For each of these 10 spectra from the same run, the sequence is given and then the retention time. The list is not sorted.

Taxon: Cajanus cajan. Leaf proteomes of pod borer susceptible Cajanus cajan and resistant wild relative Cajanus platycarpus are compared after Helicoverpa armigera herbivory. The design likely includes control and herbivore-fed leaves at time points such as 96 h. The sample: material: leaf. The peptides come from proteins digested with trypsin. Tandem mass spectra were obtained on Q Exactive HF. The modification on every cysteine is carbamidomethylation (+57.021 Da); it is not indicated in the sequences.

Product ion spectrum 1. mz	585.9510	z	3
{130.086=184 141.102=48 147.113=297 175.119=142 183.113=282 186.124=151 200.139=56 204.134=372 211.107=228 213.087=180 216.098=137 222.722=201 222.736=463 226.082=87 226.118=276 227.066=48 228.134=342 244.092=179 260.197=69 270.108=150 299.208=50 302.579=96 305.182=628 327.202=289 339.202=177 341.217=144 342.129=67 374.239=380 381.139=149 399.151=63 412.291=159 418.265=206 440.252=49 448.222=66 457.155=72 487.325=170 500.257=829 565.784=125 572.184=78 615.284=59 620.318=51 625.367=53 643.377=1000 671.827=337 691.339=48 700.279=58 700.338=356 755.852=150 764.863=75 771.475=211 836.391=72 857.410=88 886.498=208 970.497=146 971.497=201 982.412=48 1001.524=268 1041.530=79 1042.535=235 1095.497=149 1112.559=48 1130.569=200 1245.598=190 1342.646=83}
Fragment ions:
* 643.38 = y6
* 305.18 = y3
* 204.13 = y2
* 700.34 = y13++
* 228.13 = b2
* 671.83 = y12++
* 147.11 = y1
* 226.12 = internal PQ
* 1001.52 = y9
* 211.11 = b2-NH3
* 771.48 = y7
* 886.50 = y8
* 418.27 = y4
* 1130.57 = y10
* 1245.60 = y11
* 130.09 = y1-NH3
* 213.09 = internal PD
* 244.09 = internal NE
* 339.20 = internal PQI
* 186.12 = y2-H2O
* 270.11 = internal GPD
* 755.85 = y14-H2O++
* 216.10 = internal NE-CO
* 565.78 = y10++
* 226.08 = internal NE-H2O
* 1342.65 = y12
* 572.18 = internal PDEDD
* 764.86 = y14++
* 457.16 = internal PDED
* 342.13 = internal PDE
* 399.15 = internal EGPD
* 700.28 = internal PDEDDK
* 200.14 = a2
* 625.37 = y6-H2O
* 440.25 = internal PQIT
* 1112.56 = y10-H2O
* 691.34 = y13-H2O++
Leading candidate: INEGPDEDDKPQITGK 0.99
Retention time: 35.0 min

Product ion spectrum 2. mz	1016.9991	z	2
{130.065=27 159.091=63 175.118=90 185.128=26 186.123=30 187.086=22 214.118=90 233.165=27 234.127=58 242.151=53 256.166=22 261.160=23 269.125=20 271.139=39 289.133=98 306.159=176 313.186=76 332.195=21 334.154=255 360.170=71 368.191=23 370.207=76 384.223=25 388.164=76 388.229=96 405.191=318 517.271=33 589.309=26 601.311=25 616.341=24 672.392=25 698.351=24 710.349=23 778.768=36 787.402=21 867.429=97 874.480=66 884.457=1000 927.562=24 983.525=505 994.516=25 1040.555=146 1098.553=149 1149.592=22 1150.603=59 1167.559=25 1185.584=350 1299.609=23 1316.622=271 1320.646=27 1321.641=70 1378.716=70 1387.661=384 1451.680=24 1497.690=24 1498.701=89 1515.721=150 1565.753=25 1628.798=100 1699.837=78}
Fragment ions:
* 884.46 = y8
* 983.53 = y9
* 1387.66 = y13
* 1185.58 = y11
* 405.19 = b3
* 1316.62 = y12
* 334.15 = b2
* 306.16 = a2
* 1515.72 = y14
* 1098.55 = y10
* 1628.80 = y15
* 867.43 = y8-NH3
* 388.23 = y3
* 214.12 = internal NV
* 175.12 = y1
* 1498.70 = b14-H2O
* 1699.84 = y16
* 313.19 = internal ALQ
* 159.09 = immonium W
* 242.15 = internal LQ
* 271.14 = internal GNV
* 517.27 = y4
* 186.12 = internal NV-CO
* 185.13 = internal AL
* 384.22 = internal ALQA
* 616.34 = y5
* 1299.61 = y12-NH3
* 368.19 = internal VPGN
* 332.20 = internal FAL
* 787.40 = y7
* 269.13 = internal PGN
Leading candidate: WFALQAMSDVPGNVENVR 0.99
Retention time: 96.8 min

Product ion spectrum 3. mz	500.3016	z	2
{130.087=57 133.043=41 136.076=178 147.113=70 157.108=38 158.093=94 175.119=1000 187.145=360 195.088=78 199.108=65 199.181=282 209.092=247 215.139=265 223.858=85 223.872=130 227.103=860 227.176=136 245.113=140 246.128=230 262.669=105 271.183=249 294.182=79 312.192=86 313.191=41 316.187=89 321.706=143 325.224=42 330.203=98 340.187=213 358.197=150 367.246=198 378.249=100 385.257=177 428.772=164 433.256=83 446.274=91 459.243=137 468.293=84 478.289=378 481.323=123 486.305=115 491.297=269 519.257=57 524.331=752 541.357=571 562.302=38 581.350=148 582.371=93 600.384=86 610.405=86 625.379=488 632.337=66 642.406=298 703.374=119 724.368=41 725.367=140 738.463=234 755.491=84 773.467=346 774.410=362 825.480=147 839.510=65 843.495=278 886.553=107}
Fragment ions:
* 175.12 = y1
* 227.10 = b2-H2O
* 524.33 = y4-NH3
* 541.36 = y4
* 625.38 = y5-NH3
* 187.15 = internal TL-CO
* 642.41 = y5
* 491.30 = precursor-H2O++
* 215.14 = internal TL
* 271.18 = y4++
* 738.46 = y6-NH3
* 340.19 = b3-H2O
* 367.25 = internal PLR
* 428.77 = y7++
* 358.20 = b3
* 825.48 = b7
* 321.71 = y5++
* 245.11 = b2
* 459.24 = b4
* 262.67 = y4-NH3++
* 378.25 = y6++
* 330.20 = a3
* 158.09 = y1-NH3
* 316.19 = internal TLT
* 312.19 = internal LTP
* 468.29 = internal TPLR
* 755.49 = y6
* 294.18 = internal LTP-H2O
* 839.51 = y7-NH3
* 199.11 = internal TP
* 313.19 = y5-NH3++
* 157.11 = y1-H2O
Leading candidate: [+42.0106]-TTLTPLRR 0.99
Retention time: 52.0 min

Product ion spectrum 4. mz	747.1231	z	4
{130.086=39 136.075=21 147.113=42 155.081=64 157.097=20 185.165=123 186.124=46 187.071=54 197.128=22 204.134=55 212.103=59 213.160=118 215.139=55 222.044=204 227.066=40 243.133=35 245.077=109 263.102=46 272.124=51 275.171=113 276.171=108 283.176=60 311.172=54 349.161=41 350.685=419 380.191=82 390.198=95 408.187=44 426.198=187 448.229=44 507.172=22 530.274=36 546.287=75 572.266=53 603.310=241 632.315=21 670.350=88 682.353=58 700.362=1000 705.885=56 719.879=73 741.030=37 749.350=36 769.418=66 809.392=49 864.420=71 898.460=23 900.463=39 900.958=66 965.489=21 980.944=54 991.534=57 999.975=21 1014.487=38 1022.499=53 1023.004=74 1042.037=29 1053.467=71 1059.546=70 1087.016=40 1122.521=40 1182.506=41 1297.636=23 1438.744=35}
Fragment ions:
* 700.36 = y8
* 350.69 = y8++
* 603.31 = y7
* 426.20 = internal PGGVD
* 185.17 = a2
* 213.16 = b2
* 275.17 = y3
* 245.08 = internal DE
* 276.17 = internal FK
* 390.20 = y4
* 670.35 = b12++
* 546.29 = y6
* 1023.00 = b18++ M+1
* 719.88 = b13++
* 900.96 = b16++ M+1
* 769.42 = b14++
* 155.08 = internal PG
* 212.10 = internal PGG
* 682.35 = y8-H2O
* 991.53 = b9
* 204.13 = y2
* 215.14 = internal EI-CO
* 311.17 = internal PGGV
* 187.07 = internal DA
* 1022.50 = b18++
* 272.12 = internal GVD
* 186.12 = y2-H2O
* 263.10 = internal FD
* 448.23 = internal PHNV
* 147.11 = y1
* 349.16 = internal PHN
* 227.07 = internal DE-H2O
* 1087.02 = b19++
* 130.09 = y1-NH3
* 900.46 = b16++
* 243.13 = internal EI
* 507.17 = internal FDED
* 157.10 = internal GV
Leading candidate: IVFKNNAGFPHNVVFDEDEIPGGVDAGK 0.99
Retention time: 80.2 min

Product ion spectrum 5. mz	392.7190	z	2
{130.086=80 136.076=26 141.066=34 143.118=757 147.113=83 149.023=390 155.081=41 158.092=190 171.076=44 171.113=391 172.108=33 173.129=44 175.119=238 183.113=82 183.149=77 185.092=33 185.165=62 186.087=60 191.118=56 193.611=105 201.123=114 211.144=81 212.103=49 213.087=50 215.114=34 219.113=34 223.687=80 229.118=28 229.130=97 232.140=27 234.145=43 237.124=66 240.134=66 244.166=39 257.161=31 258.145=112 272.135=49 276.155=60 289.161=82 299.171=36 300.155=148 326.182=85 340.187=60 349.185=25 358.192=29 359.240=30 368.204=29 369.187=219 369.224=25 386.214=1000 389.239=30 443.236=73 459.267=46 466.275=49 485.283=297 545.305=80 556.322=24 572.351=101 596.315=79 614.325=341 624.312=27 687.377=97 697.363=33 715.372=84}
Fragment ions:
* 386.21 = y4
* 143.12 = a2
* 171.11 = b2
* 614.33 = y6
* 485.28 = y5
* 175.12 = y1
* 369.19 = y4-NH3
* 158.09 = y1-NH3
* 300.16 = b3
* 201.12 = internal EV-CO
* 193.61 = y4++
* 289.16 = y3
* 596.32 = y6-H2O
* 212.10 = internal PGG
* 272.14 = y3-NH3
* 155.08 = internal PG
* 215.11 = y2-NH3
* 368.20 = y4-H2O
* 229.12 = internal EV
* 232.14 = y2
Leading candidate: GLEVPGGR 0.99
Retention time: 39.6 min

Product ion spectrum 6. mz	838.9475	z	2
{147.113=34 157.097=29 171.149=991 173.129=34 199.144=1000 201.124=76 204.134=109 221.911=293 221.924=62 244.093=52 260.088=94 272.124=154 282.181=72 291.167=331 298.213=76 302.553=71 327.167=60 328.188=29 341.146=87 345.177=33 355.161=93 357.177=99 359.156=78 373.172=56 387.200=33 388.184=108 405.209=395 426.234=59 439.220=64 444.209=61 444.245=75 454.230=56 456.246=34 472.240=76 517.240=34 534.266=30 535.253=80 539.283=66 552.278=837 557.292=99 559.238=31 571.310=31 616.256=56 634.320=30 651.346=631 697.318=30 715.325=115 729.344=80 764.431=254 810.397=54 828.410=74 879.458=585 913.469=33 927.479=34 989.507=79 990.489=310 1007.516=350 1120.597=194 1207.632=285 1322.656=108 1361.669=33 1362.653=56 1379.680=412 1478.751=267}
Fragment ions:
* 199.14 = b2
* 171.15 = a2
* 552.28 = y5
* 651.35 = y6
* 879.46 = y8
* 1379.68 = y13
* 405.21 = y4
* 1007.52 = y9
* 291.17 = y3
* 990.49 = y9-NH3
* 1207.63 = y11
* 1478.75 = y14
* 764.43 = y7
* 1120.60 = y10
* 272.12 = internal VGD
* 204.13 = y2
* 388.18 = y4-NH3
* 1322.66 = y12
* 557.29 = b6
* 357.18 = internal LQD
* 260.09 = internal GDS
* 535.25 = y5-NH3
* 989.51 = y9-H2O
* 359.16 = internal VGDS
* 201.12 = internal SL
* 298.21 = b3
* 539.28 = b6-H2O
* 444.21 = internal DSLQ
* 1362.65 = y13-NH3
* 373.17 = internal GDSL
* 244.09 = internal QD
* 147.11 = y1
* 173.13 = internal SL-CO
* 456.25 = internal QDIV
* 913.47 = b9
* 1361.67 = y13-H2O
* 387.20 = y4-H2O
* 634.32 = y6-NH3
* 534.27 = y5-H2O
* 328.19 = internal DIV
* 157.10 = internal VG
Leading candidate: VVVGDSLQDIVFNSGK 0.99
Retention time: 88.6 min

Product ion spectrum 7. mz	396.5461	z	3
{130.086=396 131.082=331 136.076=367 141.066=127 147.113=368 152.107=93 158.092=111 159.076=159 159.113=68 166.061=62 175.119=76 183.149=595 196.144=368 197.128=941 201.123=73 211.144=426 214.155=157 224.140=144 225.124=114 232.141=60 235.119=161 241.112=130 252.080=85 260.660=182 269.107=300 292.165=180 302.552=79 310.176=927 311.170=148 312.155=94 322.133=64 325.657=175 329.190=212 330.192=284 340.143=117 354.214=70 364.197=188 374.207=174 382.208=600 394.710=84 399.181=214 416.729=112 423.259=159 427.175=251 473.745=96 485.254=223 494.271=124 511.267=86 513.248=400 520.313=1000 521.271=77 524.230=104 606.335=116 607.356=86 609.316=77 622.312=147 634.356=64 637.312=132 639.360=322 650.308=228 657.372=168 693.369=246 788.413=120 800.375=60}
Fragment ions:
* 520.31 = y4
* 310.18 = y2
* 382.21 = b4-H2O
* 183.15 = internal PI-CO
* 211.14 = internal PI
* 513.25 = b5-H2O
* 130.09 = y1-NH3
* 147.11 = y1
* 136.08 = immonium Y
* 131.08 = internal SA-CO
* 269.11 = internal MH
* 427.18 = internal SAMH
* 650.31 = b6-H2O
* 329.19 = y5++
* 260.66 = y4++
* 292.17 = y2-H2O
* 325.66 = b6-H2O++
* 374.21 = internal PIY
* 657.37 = y5
* 235.12 = internal HP
* 159.08 = internal SA
* 423.26 = y3
* 214.16 = a2
* 311.17 = b3-H2O
* 224.14 = b2-H2O
* 241.11 = internal MH-CO
* 141.07 = internal SA-H2O
* 788.41 = y6
* 340.14 = internal AMH
* 225.12 = b2-NH3
* 473.75 = y8++
* 312.16 = b3-NH3
* 511.27 = internal HPIY
* 394.71 = y6++
* 201.12 = internal LS
Leading candidate: QLSAMHPIYK 0.99
Retention time: 44.5 min

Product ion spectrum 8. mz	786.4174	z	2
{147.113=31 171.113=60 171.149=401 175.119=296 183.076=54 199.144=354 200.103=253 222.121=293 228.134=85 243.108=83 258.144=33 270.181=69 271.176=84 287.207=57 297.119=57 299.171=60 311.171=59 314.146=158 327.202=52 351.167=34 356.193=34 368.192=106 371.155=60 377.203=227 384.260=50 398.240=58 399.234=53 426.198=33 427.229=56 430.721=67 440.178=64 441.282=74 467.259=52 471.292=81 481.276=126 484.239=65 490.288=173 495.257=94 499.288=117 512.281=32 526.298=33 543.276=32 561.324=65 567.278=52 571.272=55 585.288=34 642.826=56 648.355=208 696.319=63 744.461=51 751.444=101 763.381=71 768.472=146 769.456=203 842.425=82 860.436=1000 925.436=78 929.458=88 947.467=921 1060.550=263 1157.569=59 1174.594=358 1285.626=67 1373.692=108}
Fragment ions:
* 860.44 = y8
* 947.47 = y9
* 171.15 = a2
* 1174.59 = y11
* 199.14 = b2
* 1060.55 = y10
* 200.10 = internal AQ
* 377.20 = y3
* 648.36 = y6
* 490.29 = y4
* 314.15 = internal AQN
* 1373.69 = y13
* 495.26 = b5-NH3
* 929.46 = y9-H2O
* 228.13 = internal NL
* 243.11 = internal QN
* 842.43 = y8-H2O
* 763.38 = y7
* 270.18 = b3
* 430.72 = y8++
* 1285.63 = y12-NH3
* 561.32 = y5
* 484.24 = internal PDSAL
* 299.17 = internal VAQ
* 371.16 = internal PDSA
* 171.11 = internal VA
* 1157.57 = y11-NH3
* 398.24 = b4
* 642.83 = y12-H2O++
* 427.23 = internal AQNL
* 585.29 = internal PDSALT
* 356.19 = internal QNL
* 258.14 = y2-H2O
* 512.28 = b5
* 147.11 = y1
Leading candidate: VVAQNLSPDSALTEK 0.99
Retention time: 56.6 min

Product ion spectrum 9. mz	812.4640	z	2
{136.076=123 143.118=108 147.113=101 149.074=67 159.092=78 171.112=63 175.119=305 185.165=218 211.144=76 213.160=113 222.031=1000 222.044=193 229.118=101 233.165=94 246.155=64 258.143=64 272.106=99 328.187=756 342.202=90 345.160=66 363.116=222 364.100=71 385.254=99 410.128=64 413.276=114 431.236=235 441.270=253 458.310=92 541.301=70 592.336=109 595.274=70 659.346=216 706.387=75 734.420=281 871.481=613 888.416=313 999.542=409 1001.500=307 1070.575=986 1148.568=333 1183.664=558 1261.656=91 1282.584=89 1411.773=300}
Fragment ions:
* 1070.58 = y9
* 328.19 = b3
* 871.48 = y7
* 1183.66 = y10
* 999.54 = y8
* 175.12 = y1
* 1411.77 = y12
* 734.42 = y6
* 441.27 = b4
* 185.17 = a2
* 413.28 = a4
* 213.16 = b2
* 592.34 = y10++
* 143.12 = internal VA-CO
* 229.12 = internal DI
* 458.31 = y4
* 342.20 = internal DIL
* 706.39 = y12++
* 246.16 = y2
* 171.11 = internal VA
Leading candidate: LVDILAQHFEIVAR 0.99
Retention time: 91.2 min

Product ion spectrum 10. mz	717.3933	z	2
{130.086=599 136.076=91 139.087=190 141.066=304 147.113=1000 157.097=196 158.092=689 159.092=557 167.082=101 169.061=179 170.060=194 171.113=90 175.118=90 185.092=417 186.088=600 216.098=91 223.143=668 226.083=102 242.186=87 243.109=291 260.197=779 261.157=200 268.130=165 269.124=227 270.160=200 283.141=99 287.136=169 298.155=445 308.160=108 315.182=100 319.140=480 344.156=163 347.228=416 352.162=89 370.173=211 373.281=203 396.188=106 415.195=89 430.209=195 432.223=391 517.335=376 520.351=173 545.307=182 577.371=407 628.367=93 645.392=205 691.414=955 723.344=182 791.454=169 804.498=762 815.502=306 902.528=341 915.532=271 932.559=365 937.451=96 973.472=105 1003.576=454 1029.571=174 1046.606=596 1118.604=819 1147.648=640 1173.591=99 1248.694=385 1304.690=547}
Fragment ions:
* 147.11 = y1
* 691.41 = y6
* 260.20 = y2
* 804.50 = y7
* 158.09 = a2
* 1147.65 = y10
* 186.09 = b2
* 130.09 = y1-NH3
* 1046.61 = y9
* 319.14 = internal NGF
* 577.37 = y5
* 432.22 = internal INGF
* 1248.69 = y11
* 932.56 = y8
* 243.11 = internal NQ
* 915.53 = y8-NH3
* 269.12 = b3-H2O
* 370.17 = b4-H2O
* 373.28 = y3
* 169.06 = b2-NH3
* 1029.57 = y9-NH3
* 520.35 = y4
* 287.14 = b3
* 344.16 = internal TNQ
* 216.10 = internal TN
* 242.19 = y2-H2O
Leading candidate: NATTNQINGFIIK 0.99
Retention time: 70.3 min